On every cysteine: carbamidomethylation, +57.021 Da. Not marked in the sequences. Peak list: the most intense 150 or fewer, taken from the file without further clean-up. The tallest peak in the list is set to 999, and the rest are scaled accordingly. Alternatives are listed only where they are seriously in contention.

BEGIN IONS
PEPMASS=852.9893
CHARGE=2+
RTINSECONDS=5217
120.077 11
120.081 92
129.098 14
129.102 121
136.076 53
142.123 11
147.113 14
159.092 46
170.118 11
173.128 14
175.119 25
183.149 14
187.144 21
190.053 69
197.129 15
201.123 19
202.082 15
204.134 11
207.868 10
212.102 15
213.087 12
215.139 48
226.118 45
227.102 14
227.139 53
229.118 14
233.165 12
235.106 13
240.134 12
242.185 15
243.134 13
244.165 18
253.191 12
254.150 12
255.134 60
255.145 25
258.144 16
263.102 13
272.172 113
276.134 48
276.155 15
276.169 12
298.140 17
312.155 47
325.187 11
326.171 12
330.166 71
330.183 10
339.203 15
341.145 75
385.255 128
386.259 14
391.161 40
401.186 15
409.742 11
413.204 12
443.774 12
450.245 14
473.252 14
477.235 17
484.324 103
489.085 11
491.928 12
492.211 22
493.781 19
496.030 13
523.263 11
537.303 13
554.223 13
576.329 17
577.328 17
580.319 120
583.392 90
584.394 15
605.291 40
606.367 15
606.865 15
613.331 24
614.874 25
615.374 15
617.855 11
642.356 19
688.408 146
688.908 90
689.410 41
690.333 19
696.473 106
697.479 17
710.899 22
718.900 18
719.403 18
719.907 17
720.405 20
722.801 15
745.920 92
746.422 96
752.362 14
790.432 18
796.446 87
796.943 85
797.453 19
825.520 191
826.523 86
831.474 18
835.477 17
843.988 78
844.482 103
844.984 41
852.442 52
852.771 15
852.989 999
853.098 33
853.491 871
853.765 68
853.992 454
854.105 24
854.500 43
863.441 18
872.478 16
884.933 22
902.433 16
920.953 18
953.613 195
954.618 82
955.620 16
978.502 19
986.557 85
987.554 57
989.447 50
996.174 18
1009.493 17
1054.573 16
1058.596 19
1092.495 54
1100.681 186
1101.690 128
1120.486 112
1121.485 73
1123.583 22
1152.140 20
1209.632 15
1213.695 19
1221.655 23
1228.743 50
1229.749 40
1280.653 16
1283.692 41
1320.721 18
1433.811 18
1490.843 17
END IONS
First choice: ITDFQFKELVVLPR (99%)
Chemical formula: C81H129N19O21 | Calculated mass: 1703.9610 Da | Backbone bonds with an ion: 13 of 13 | Protein match: MOB kinase activator 2 (MOB2, Q70IA6) | Protein positions: 35-48 | Order not fixed by the main ion series: none
Interpreted peaks: 120.081: imm. F; 175.119: y1; 187.144: a2; 197.129: b2-H2O; 215.139: b2; 235.106: internal-DF-CO; 240.134: internal-KE-H2O; 243.134: internal-EL; 255.145: y2-NH3; 258.144: internal-KE; 263.102: internal-DF; 272.172: y2; 276.134: internal-FQ; 276.169: internal-FK; 312.155: b3-H2O; 330.166: b3; 385.255: y3; 386.259: y3 isotope; 391.161: internal-DFQ; 477.235: b4; 484.324: y4; 492.211: internal-TDFQ; 583.392: y5; 584.394: y5 isotope; 605.291: b5; 614.874: y10²⁺; 615.374: y10²⁺ isotope; 688.408: y11²⁺; 688.908: y11²⁺ isotope; 689.410: y11²⁺ 2nd isotope; 696.473: y6; 697.479: y6 isotope; 745.920: y12²⁺; 746.422: y12²⁺ isotope; 752.362: b6; 796.446: y13²⁺; 796.943: y13²⁺ isotope; 825.520: y7; 826.523: y7 isotope; 843.988: p-H2O²⁺; 844.482: p-NH3²⁺; 844.984: p-NH3²⁺ isotope; 852.989: p²⁺; 853.491: p²⁺ isotope; 853.992: p²⁺ 2nd isotope; 854.500: p²⁺ 3rd isotope; 953.613: y8; 954.618: y8 isotope; 955.620: y8 2nd isotope; 1009.493: b8; 1100.681: y9; 1101.690: y9 isotope; 1221.655: b10; 1228.743: y10; 1229.749: y10 isotope; 1320.721: b11; 1433.811: b12; 1490.843: y12

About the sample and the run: Origin (species): Homo sapiens. Protease for the digest: trypsin. The technique used to fragment the peptides was HCD.